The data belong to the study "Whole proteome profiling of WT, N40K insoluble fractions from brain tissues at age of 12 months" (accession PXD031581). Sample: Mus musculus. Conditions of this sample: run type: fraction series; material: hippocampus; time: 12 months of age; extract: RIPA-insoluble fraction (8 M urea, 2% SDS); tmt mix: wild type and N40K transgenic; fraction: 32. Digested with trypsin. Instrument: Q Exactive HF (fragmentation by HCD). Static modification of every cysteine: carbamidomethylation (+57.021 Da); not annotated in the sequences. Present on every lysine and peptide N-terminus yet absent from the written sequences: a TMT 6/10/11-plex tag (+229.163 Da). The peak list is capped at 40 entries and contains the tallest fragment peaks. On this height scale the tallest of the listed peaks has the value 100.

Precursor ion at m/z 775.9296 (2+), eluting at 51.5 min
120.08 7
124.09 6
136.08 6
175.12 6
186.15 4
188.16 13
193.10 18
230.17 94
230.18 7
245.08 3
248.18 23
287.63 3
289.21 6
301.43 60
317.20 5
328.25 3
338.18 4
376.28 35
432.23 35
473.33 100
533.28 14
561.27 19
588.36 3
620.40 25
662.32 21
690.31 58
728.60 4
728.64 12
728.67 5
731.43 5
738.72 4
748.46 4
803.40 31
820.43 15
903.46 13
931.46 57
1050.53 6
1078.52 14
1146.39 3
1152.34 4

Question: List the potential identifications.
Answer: SDEELQFPK
Chance of being right: 99%

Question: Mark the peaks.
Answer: 120.08 imm(F) | 230.17 cleaved tag | 245.08 internal-DE | 289.21 a1 | 317.20 b1 | 376.28 y1 | 432.23 b2 | 473.33 y2 | 533.28 a3 | 561.27 b3 | 620.40 y3 | 662.32 a4 | 690.31 b4 | 731.43 y4-NH3 | 748.46 y4 | 803.40 b5 | 903.46 a6 | 931.46 b6 | 1050.53 a7 | 1078.52 b7

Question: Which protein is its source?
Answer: Protein spire homolog 1 (Spire1, Q52KF3), residues 524 to 532.

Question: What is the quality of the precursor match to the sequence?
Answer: Using the theoretical m/z of 775.9270, one obtains an error of +3.4 ppm.

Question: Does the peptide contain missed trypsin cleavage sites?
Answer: No missed sites.